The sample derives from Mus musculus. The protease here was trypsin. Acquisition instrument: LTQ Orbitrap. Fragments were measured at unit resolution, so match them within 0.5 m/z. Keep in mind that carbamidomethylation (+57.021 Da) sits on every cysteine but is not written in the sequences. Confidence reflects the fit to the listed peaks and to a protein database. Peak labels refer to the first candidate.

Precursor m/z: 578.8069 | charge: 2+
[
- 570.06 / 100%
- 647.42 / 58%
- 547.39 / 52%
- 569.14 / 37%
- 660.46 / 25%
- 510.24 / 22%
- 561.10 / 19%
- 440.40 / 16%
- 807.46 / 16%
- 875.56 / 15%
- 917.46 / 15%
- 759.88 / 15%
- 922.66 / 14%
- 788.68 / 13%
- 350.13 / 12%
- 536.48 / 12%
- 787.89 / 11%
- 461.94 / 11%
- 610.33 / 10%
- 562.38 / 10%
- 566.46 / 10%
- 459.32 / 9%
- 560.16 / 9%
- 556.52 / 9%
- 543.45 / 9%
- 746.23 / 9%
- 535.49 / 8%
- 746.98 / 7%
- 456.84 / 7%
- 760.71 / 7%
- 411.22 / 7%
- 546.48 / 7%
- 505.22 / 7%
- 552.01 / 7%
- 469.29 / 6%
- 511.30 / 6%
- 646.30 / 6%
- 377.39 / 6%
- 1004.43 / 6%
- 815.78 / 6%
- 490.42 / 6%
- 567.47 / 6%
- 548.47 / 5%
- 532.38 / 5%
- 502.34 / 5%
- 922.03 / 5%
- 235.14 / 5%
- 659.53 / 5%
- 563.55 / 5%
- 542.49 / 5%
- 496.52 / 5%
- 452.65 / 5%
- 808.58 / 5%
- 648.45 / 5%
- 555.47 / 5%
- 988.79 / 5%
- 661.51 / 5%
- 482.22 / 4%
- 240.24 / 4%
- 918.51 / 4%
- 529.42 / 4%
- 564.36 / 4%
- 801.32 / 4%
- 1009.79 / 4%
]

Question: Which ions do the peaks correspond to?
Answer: y2 at 240.24 | y3 at 377.39 | y4 at 490.42 | y5 at 547.39 | y6 at 660.46 | y7 at 807.46 | y8 at 922.66 | y8^2 at 461.94 | b2 at 235.14 | b3 at 350.13 | b5 at 610.33 | b8 at 917.46 | b8^2 at 459.32 | b9 at 1004.43 | y5-H2O at 529.42 | a4 at 469.29 | parent-H2O^2 at 570.06 | y5 13C at 548.47 | y6 13C at 661.51 | y7 13C at 808.58 | b8 13C at 918.51

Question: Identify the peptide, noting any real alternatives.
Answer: FSDFLGLHSK(+6), 0.99

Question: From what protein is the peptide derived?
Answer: Sorting nexin-2 (Snx2, Q9CWK8), residues 184 to 193.